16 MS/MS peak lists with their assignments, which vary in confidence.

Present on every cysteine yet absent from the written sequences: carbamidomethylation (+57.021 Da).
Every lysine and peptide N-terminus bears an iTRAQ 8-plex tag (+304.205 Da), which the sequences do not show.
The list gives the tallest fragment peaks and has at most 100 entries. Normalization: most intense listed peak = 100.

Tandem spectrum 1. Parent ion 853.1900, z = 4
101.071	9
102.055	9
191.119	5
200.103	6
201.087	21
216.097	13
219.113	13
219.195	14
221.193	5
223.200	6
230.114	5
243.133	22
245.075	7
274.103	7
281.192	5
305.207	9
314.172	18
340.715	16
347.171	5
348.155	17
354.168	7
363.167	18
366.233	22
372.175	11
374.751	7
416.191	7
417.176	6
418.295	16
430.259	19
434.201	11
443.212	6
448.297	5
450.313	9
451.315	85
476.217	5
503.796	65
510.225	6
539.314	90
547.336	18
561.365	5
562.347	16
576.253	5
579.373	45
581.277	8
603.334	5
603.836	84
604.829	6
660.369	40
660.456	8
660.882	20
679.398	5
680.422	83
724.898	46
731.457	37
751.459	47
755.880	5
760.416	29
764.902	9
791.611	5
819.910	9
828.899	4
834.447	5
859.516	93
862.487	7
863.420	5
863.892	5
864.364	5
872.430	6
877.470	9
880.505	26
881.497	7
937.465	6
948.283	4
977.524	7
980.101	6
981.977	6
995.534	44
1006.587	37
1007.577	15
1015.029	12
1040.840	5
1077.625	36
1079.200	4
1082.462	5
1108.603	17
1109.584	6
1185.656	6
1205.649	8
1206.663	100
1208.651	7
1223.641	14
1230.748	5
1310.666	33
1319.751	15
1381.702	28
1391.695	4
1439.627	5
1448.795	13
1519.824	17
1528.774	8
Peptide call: LELAQFAELEAFSQFASDLDEATQK (prob. 99%)
Formula: C139[13C]14H237N35[15N]2O50 | Theoretical neutral mass: 3408.7550 Da | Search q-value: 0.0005
Identified fragments:
  451.32 y1+
  579.37 y2+
  680.42 y3+
  340.72 y3++
  751.46 y4+
  880.51 y5+
  995.53 y6+
  1108.60 y7+
  1223.64 y8+
  1310.67 y9+
  1381.70 y10+
  1528.77 y11+
  764.90 y11++
  872.43 y13++
  418.30 b1+
  547.34 b2+
  731.46 b4+
  859.52 b5+
  1006.59 b6+
  1077.63 b7+
  1206.66 b8+
  1319.75 b9+
  1448.80 b10+
  1519.82 b11+
  561.37 y2-H2O+
  562.35 y2-NH3+
  862.49 y5-H2O+
  977.52 y6-H2O+
  755.88 y11-H2O++
  819.91 y12-H2O++
  863.42 y13-H2O++
  937.47 y14-NH3++
  191.12 internal FA-CO
  200.10 internal AQ
  201.09 internal AE
  216.10 internal SQ
  219.11 internal FA
  230.11 internal TQ
  243.13 internal EL
  245.08 internal DE
  274.10 internal ASD
  314.17 internal ELA
  347.17 internal AQF
  348.16 internal FAE
  363.17 internal FSQ
  372.18 internal ELE
  434.20 internal AFSQ
  443.21 internal AELE
  101.07 imm. Q
  102.06 imm. E

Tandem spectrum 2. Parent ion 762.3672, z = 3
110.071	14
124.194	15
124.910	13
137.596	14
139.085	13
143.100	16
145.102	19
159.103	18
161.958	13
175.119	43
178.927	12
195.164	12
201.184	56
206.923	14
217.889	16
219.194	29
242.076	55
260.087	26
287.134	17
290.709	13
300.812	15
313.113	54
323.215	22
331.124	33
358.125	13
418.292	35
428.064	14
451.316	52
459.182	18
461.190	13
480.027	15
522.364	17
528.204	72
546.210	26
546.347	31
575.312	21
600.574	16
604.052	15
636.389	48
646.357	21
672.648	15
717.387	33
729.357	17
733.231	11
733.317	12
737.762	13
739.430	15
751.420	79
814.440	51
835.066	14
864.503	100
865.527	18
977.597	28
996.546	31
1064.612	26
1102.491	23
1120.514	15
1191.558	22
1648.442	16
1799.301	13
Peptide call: LQENEDSALS[Phospho]PAAAETVR (prob. 98%)
Formula: C85[13C]7H154N26[15N]O38P | Theoretical neutral mass: 2284.0891 Da | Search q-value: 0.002
Identified fragments:
  175.12 y1+
  137.60 y2++
  575.31 y5+
  646.36 y6+
  717.39 y7+
  814.44 y8+
  418.29 b1+
  546.35 b2+
  1191.56 b8+
  996.55 y10-H3PO4+

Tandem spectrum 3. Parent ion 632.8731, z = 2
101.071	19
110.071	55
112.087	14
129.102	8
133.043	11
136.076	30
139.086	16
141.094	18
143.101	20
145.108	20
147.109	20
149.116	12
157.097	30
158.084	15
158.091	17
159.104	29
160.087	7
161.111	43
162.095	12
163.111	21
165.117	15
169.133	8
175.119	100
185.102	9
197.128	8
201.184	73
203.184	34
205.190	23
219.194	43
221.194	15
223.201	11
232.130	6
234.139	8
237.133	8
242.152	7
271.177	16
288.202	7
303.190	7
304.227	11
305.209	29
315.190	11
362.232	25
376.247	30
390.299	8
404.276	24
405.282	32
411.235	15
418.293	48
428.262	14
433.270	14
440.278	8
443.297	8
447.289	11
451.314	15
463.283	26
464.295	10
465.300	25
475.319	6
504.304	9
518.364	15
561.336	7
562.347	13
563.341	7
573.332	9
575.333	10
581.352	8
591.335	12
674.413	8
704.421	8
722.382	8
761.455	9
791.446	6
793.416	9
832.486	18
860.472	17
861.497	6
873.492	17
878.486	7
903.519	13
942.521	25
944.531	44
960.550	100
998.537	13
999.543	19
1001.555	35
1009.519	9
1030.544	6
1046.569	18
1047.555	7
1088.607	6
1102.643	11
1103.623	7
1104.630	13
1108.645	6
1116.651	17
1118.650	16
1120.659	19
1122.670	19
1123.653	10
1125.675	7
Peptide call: GAASLSSVLR (prob. 90%)
Formula: C47[13C]7H97N16[15N]O17 | Theoretical neutral mass: 1263.7454 Da | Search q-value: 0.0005
Identified fragments:
  175.12 y1+
  288.20 y2+
  561.34 y5+
  674.41 y6+
  761.46 y7+
  832.49 y8+
  903.52 y9+
  362.23 b1+
  433.27 b2+
  504.30 b3+
  591.34 b4+
  704.42 b5+
  791.45 b6+
  878.49 b7+
  158.09 y1-NH3+
  271.18 y2-NH3+
  573.33 b4-H2O+
  860.47 b7-H2O+
  405.28 a2+
  563.34 a4+
  112.09 imm. R-NH3
  305.21 tag ion

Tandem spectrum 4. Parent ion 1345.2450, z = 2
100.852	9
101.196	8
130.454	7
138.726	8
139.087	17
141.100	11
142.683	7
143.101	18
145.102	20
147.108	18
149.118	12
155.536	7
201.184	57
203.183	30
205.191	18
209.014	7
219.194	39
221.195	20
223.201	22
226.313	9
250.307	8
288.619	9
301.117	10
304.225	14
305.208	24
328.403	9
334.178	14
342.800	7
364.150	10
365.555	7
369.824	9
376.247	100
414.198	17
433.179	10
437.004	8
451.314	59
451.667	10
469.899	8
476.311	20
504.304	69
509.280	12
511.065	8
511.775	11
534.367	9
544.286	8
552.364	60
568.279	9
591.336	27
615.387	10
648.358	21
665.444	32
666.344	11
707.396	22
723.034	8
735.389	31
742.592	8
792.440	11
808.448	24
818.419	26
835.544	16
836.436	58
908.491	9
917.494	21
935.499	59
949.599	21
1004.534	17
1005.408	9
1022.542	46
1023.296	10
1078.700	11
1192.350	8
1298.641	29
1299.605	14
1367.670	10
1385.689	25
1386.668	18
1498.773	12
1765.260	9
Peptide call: AQSGSTVSFESLLENGLITK (prob. 99%)
Formula: C104[13C]14H197N29[15N]2O39 | Theoretical neutral mass: 2688.4795 Da | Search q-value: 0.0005
Identified fragments:
  451.31 y1+
  552.36 y2+
  665.44 y3+
  835.54 y5+
  949.60 y6+
  376.25 b1+
  504.30 b2+
  591.34 b3+
  648.36 b4+
  735.39 b5+
  836.44 b6+
  935.50 b7+
  1022.54 b8+
  1298.64 b10+
  1385.69 b11+
  1498.77 b12+
  818.42 b6-H2O+
  917.49 b7-H2O+
  1004.53 b8-H2O+
  1367.67 b11-H2O+
  476.31 a2+
  707.40 a5+
  364.15 internal SFE
  414.20 internal LENG
  305.21 tag ion

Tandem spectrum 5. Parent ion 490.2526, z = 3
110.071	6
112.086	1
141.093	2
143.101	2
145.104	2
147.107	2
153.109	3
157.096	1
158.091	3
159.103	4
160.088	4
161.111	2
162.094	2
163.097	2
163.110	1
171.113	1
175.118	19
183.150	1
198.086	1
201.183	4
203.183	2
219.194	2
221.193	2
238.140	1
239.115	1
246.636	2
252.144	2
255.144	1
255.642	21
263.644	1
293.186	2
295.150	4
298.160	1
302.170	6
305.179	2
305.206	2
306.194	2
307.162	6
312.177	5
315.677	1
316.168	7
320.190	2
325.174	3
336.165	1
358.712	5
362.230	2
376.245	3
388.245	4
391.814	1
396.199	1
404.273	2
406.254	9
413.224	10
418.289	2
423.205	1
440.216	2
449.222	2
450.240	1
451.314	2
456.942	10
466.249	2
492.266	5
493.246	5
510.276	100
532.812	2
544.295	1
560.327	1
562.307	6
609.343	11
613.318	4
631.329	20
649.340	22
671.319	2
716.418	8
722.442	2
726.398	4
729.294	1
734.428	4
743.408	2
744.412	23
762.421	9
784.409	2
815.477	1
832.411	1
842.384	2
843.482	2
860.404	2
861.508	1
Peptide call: TSS[Phospho]SLVPTHR (prob. 60%); else TS[Phospho]SSLVPTHR (prob. 25%); else TSSS[Phospho]LVPTHR (prob. 10%)
Identified fragments for the first candidate:
  175.12 y1+
  312.18 y2+
  413.22 y3+
  510.28 y4+
  255.64 y4++
  609.34 y5+
  305.18 y5++
  406.25 b1+
  860.40 b5+
  158.09 y1-NH3+
  295.15 y2-NH3+
  396.20 y3-NH3+
  492.27 y4-H2O+
  493.25 y4-NH3+
  246.64 y4-H2O++
  562.31 b3-H3PO4+
  649.34 b4-H3PO4+
  762.42 b5-H3PO4+
  832.41 a5+
  239.12 internal TH
  336.17 internal PTH
  110.07 imm. H
  112.09 imm. R-NH3

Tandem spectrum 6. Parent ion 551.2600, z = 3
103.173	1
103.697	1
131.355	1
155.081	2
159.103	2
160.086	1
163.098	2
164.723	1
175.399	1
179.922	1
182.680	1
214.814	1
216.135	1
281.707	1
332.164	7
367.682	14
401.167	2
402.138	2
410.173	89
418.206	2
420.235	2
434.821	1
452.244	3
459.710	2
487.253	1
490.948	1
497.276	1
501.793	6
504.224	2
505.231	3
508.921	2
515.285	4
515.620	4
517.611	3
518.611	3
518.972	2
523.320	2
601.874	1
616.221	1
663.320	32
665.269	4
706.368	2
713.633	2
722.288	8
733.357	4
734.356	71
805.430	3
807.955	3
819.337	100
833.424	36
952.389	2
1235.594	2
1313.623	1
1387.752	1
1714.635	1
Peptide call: DGGEAVPGCSGGER (prob. 99%)
Formula: C58[13C]7H106N21[15N]O26S | Theoretical neutral mass: 1650.7575 Da | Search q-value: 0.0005
Identified fragments:
  418.21 y4+
  505.23 y5+
  665.27 y6+
  722.29 y7+
  819.34 y8+
  410.17 y8++
  459.71 y9++
  420.24 b1+
  663.32 b4+
  734.36 b5+
  833.42 b6+
  401.17 y8-H2O++
  706.37 a5+
  805.43 a6+
  155.08 internal PG

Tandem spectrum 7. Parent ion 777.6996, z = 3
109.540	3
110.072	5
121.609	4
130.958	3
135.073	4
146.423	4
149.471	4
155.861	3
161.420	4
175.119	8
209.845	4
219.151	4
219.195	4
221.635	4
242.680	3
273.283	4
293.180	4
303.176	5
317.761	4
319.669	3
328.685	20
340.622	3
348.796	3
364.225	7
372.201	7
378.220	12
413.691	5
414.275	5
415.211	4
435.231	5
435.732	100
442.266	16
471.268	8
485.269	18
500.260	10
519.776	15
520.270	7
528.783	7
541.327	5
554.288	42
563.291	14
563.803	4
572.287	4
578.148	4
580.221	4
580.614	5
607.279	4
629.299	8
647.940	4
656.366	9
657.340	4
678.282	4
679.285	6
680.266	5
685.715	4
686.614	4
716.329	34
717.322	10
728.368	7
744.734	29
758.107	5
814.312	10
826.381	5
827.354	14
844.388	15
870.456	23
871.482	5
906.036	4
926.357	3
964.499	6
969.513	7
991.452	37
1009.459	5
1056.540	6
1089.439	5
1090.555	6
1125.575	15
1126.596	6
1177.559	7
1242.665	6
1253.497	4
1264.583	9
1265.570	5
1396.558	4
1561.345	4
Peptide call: HVDVDVSSVFQSEQS[Phospho]QR (prob. 99%)
Formula: C88[13C]7H152N28[15N]O37P | Theoretical neutral mass: 2330.0847 Da
Identified fragments:
  175.12 y1+
  303.18 y2+
  814.31 y6+
  1089.44 y8+
  442.27 b1+
  221.64 b1++
  656.37 b3+
  328.69 b3++
  378.22 b4++
  870.46 b5+
  435.73 b5++
  969.51 b6+
  485.27 b6++
  528.78 b7++
  1242.67 b9+
  372.20 y3-H3PO4+
  500.26 y4-H3PO4+
  580.22 y4-H2O+
  629.30 y5-H3PO4+
  716.33 y6-H3PO4+
  844.39 y7-H3PO4+
  991.45 y8-H3PO4+
  1177.56 y10-H3PO4+
  1264.58 y11-H3PO4+
  519.78 b7-H2O++
  1125.58 b8-H2O+
  563.29 b8-H2O++
  414.28 a1+
  110.07 imm. H

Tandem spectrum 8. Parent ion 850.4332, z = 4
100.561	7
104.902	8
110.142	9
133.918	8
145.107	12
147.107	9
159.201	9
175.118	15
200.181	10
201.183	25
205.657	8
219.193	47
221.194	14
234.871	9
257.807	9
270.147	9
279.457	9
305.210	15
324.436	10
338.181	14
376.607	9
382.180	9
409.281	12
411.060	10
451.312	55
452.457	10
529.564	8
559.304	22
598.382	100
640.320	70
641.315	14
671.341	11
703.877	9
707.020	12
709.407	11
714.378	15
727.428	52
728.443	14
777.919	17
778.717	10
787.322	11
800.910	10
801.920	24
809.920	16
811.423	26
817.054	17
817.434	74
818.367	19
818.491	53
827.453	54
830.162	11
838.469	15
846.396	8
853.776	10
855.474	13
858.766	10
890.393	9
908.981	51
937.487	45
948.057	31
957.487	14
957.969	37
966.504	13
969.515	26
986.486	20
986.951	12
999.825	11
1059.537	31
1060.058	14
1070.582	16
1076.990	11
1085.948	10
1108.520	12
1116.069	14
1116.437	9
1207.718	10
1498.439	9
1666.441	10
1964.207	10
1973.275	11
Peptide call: GYDPQTS[Phospho]KSVYGPM[Oxidation]LTNQEFK (prob. 35%); else GYDPQTSKS[Phospho]VYGPM[Oxidation]LTNQEFK (prob. 30%); else GYDPQT[Phospho]SKSVYGPM[Oxidation]LTNQEFK (prob. 30%)
Identified fragments for the first candidate:
  451.31 y1+
  598.38 y2+
  727.43 y3+
  855.47 y4+
  969.52 y5+
  1070.58 y6+
  714.38 y9++
  640.32 b3+
  957.97 b11++
  986.49 b12++
  1108.52 b14++
  709.41 y3-H2O+
  838.47 y4-NH3+
  1116.44 b7-NH3+
  777.92 b9-H3PO4++
  827.45 b10-H3PO4++
  908.98 b11-H3PO4++
  937.49 b12-H3PO4++
  1059.54 b14-H3PO4++
  1116.07 b15-H3PO4++
  305.21 tag ion

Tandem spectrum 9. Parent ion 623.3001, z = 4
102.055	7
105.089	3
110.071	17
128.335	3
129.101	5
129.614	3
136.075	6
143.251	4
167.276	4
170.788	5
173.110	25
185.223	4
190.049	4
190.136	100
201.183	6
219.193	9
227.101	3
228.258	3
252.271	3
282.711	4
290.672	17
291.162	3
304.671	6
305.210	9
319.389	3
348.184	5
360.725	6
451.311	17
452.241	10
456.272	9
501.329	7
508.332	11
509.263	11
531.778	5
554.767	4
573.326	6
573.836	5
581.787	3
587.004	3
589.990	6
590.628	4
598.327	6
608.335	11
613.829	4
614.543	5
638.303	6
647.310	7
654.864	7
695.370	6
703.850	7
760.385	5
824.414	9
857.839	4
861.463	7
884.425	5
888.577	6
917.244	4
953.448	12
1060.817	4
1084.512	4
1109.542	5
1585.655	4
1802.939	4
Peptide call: M[Oxidation]GVSEEMLGRSFNGS[Phospho]GK (prob. 55%); else M[Oxidation]GVSEEMLGRS[Phospho]FNGSGK (prob. 45%)
Identified fragments for the first candidate:
  451.31 y1+
  508.33 y2+
  647.31 y9++
  703.85 y10++
  452.24 b1+
  509.26 b2+
  608.34 b3+
  695.37 b4+
  824.41 b5+
  953.45 b6+
  1084.51 b7+
  598.33 y9-H3PO4++
  638.30 y9-H2O++
  654.86 y10-H3PO4++
  760.39 y11-H2O++
  102.06 imm. E
  305.21 tag ion

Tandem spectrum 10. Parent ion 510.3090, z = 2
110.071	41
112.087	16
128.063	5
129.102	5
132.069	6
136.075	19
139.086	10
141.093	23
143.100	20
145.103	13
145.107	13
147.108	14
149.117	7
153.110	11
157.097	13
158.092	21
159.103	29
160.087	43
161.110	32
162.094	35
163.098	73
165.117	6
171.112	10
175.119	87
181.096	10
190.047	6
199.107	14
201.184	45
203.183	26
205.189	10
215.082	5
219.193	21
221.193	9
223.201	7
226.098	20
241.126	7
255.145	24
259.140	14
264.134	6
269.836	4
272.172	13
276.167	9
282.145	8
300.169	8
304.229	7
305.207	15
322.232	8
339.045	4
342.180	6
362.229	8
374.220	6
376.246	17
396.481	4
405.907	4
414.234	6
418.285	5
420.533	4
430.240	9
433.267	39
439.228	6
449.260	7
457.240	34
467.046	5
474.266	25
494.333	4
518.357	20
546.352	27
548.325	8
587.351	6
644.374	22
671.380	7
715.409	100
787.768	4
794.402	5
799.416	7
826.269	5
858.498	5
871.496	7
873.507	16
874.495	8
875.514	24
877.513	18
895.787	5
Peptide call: AGLPTTR (prob. 98%)
Formula: C37[13C]7H78N13[15N]O13 | Theoretical neutral mass: 1018.6078 Da | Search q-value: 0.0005
Identified fragments:
  175.12 y1+
  276.17 y2+
  474.27 y4+
  587.35 y5+
  644.37 y6+
  376.25 b1+
  433.27 b2+
  546.35 b3+
  158.09 y1-NH3+
  259.14 y2-NH3+
  457.24 y4-NH3+
  518.36 a3+
  112.09 imm. R-NH3

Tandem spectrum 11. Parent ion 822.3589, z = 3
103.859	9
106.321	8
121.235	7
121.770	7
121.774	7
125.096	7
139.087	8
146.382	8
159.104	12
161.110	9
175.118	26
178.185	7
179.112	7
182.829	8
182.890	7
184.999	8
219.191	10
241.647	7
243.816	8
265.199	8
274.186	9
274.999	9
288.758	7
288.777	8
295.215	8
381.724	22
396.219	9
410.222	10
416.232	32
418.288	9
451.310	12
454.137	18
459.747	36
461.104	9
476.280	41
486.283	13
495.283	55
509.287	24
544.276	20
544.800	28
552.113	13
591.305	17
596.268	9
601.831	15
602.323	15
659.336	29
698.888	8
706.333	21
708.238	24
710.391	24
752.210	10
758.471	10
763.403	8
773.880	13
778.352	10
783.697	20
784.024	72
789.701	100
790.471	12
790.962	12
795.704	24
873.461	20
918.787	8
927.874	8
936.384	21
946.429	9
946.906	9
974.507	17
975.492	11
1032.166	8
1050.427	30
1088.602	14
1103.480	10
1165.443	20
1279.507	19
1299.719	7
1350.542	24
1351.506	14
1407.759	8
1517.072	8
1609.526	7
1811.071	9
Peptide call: TRAES[Phospho]SVANDNDDDDTTVR (prob. 90%); else TRAESS[Phospho]VANDNDDDDTTVR (prob. 5%)
Formula: C86[13C]7H154N30[15N]O45P | Theoretical neutral mass: 2464.0658 Da | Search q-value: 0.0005
Identified fragments for the first candidate:
  175.12 y1+
  274.19 y2+
  476.28 y4+
  591.31 y5+
  706.33 y6+
  936.38 y8+
  1050.43 y9+
  1165.44 y10+
  1279.51 y11+
  1350.54 y12+
  381.72 b4++
  179.11 y3-H2O++
  416.23 b5-H3PO4++
  459.75 b6-H3PO4++
  509.29 b7-H3PO4++
  1088.60 b8-H3PO4+
  544.80 b8-H3PO4++
  659.34 b10-H3PO4++
  789.70 precursor-H3PO4+++

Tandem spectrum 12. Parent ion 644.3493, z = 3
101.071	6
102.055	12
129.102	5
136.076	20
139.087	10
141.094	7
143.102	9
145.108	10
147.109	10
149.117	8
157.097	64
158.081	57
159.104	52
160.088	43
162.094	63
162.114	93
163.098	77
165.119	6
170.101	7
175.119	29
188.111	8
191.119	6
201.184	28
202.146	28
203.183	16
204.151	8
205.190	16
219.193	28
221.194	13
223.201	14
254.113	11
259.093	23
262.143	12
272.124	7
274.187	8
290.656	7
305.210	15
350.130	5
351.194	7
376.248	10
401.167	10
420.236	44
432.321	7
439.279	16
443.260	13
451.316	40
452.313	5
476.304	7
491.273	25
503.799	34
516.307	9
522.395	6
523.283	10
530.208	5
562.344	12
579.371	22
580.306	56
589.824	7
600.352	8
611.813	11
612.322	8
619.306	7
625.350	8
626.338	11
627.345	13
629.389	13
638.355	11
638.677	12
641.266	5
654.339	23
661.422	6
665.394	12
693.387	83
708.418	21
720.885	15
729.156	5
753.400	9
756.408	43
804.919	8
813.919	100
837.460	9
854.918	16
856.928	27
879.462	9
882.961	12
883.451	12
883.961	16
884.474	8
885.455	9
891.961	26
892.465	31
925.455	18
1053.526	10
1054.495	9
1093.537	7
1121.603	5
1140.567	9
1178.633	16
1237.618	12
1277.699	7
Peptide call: DAYVGDEAQAKR (prob. 99%)
Formula: C69[13C]14H135N23[15N]2O27 | Theoretical neutral mass: 1930.0370 Da | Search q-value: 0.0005
Identified fragments:
  175.12 y1+
  439.28 y5++
  503.80 y6++
  1121.60 y7+
  1178.63 y8+
  589.82 y8++
  1277.70 y9+
  720.89 y10++
  756.41 y11++
  420.24 b1+
  491.27 b2+
  654.34 b3+
  753.40 b4+
  925.46 b6+
  1054.50 b7+
  661.42 y3-NH3+
  626.34 a3+
  638.36 precursor-H2O+++
  638.68 precursor-NH3+++
  101.07 imm. Q
  102.06 imm. E
  136.08 imm. Y
  305.21 tag ion

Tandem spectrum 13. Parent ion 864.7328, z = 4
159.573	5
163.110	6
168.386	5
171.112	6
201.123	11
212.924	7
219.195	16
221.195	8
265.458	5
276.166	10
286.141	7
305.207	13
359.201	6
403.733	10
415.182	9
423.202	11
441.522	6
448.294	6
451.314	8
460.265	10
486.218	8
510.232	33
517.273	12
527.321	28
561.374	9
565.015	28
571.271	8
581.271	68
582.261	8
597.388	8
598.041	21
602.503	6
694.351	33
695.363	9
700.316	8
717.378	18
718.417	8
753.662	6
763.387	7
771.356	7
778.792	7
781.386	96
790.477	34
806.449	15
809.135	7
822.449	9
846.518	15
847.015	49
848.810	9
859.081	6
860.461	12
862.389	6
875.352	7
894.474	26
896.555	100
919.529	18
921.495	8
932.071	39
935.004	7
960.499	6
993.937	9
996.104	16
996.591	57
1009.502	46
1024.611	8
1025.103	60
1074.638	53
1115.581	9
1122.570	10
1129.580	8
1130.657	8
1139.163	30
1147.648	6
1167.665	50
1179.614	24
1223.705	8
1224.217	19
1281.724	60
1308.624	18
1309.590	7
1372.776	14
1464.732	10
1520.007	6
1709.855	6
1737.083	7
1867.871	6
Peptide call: ETSALLLDKLVAEGVEGLDISLASM[Oxidation]TR (prob. 99%)
Formula: C136[13C]14H259N37[15N]2O50S | Theoretical neutral mass: 3454.9054 Da | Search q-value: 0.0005
Identified fragments:
  276.17 y2+
  423.20 y3+
  510.23 y4+
  581.27 y5+
  694.35 y6+
  781.39 y7+
  894.47 y8+
  1009.50 y9+
  1122.57 y10+
  1179.61 y11+
  1308.62 y12+
  1464.73 y14+
  806.45 b5+
  919.53 b6+
  1147.65 b8+
  790.48 b9++
  847.02 b10++
  896.56 b11++
  932.07 b12++
  996.59 b13++
  1025.10 b14++
  1074.64 b15++
  1139.16 b16++
  1167.67 b17++
  1224.22 b18++
  1281.72 b19++
  359.20 y3-CH4SO+
  517.27 y5-CH4SO+
  763.39 y7-H2O+
  695.36 y13-H2O++
  1130.66 b16-NH3++
  1372.78 b21-H2O++
  860.46 precursor-NH3++++
  171.11 internal VA
  201.12 internal IS
  286.14 internal EGV
  415.18 internal EGVE

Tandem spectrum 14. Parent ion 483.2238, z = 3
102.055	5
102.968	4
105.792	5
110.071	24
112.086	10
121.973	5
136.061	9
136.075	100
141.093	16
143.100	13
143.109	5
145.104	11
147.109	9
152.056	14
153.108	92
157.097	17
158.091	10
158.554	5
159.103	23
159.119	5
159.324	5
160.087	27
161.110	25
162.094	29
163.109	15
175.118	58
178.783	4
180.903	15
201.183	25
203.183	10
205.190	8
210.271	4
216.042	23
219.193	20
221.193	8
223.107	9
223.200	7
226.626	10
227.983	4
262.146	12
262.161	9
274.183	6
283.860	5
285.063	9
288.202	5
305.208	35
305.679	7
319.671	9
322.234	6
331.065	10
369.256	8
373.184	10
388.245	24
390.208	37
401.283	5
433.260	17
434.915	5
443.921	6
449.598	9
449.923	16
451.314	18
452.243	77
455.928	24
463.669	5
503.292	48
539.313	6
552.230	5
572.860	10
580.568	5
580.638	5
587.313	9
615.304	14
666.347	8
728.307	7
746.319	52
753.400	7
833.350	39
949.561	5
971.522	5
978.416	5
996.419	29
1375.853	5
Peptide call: M[Oxidation]YSY[Phospho]IQSR (prob. 98%)
Formula: C53[13C]7H95N15[15N]O21PS | Theoretical neutral mass: 1446.6521 Da | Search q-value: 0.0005
Identified fragments:
  175.12 y1+
  262.15 y2+
  390.21 y3+
  503.29 y4+
  746.32 y5+
  833.35 y6+
  996.42 y7+
  452.24 b1+
  615.30 b2+
  158.09 y1-NH3+
  373.18 y3-NH3+
  728.31 y5-H2O+
  978.42 y7-H2O+
  587.31 a2+
  112.09 imm. R-NH3
  136.08 imm. Y
  216.04 imm. Y(ph)

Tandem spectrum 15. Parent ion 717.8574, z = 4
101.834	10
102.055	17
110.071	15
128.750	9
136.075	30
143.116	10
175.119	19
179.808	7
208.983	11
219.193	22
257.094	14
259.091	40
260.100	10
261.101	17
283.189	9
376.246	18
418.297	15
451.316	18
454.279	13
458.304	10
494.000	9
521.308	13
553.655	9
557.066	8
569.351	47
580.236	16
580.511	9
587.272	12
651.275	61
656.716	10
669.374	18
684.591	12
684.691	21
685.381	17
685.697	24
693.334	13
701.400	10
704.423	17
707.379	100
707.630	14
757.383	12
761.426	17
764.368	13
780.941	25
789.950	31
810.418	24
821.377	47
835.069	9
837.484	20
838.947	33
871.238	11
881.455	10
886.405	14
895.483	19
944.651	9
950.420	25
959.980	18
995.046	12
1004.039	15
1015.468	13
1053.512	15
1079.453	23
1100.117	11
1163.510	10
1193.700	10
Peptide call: AVETKSS[Phospho]IDGIEEGLAM[Oxidation]EER (prob. 60%); else AVETKS[Phospho]SIDGIEEGLAM[Oxidation]EER (prob. 30%); else AVET[Phospho]KSSIDGIEEGLAM[Oxidation]EER (prob. 5%)
Identified fragments for the first candidate:
  175.12 y1+
  580.24 y4+
  651.28 y5+
  764.37 y6+
  821.38 y7+
  950.42 y8+
  1079.45 y9+
  376.25 b1+
  569.35 b5++
  810.42 b9++
  838.95 b10++
  895.48 b11++
  959.98 b12++
  587.27 y5-CH4SO+
  757.38 y7-CH4SO+
  1015.47 y9-CH4SO+
  761.43 b9-H3PO4++
  789.95 b10-H3PO4++
  1004.04 b14-H3PO4++
  102.06 imm. E

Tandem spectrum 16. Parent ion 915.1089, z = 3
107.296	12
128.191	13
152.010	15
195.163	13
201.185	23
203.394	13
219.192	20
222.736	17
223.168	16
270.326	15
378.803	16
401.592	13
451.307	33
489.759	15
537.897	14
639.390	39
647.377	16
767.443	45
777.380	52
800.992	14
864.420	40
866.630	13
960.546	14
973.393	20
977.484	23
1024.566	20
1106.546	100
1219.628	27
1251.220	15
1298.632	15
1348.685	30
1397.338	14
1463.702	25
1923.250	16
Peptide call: DELDSLELEDSASS[Phospho]TGASTK (prob. 35%); else DELDSLELEDSAS[Phospho]STGASTK (prob. 35%); else DELDSLELEDSASST[Phospho]GASTK (prob. 10%)
Identified fragments for the first candidate:
  451.31 y1+
  639.39 y3+
  767.44 y5+
  777.38 b4+
  864.42 b5+
  977.48 b6+
  1106.55 b7+
  1219.63 b8+
  1348.69 b9+
  1463.70 b10+
  1024.57 y8-H3PO4+

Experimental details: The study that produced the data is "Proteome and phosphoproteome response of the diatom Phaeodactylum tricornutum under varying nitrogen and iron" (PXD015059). Species sampled: Phaeodactylum tricornutum. Protein cleavage by trypsin. MS/MS acquired on LTQ Orbitrap Velos.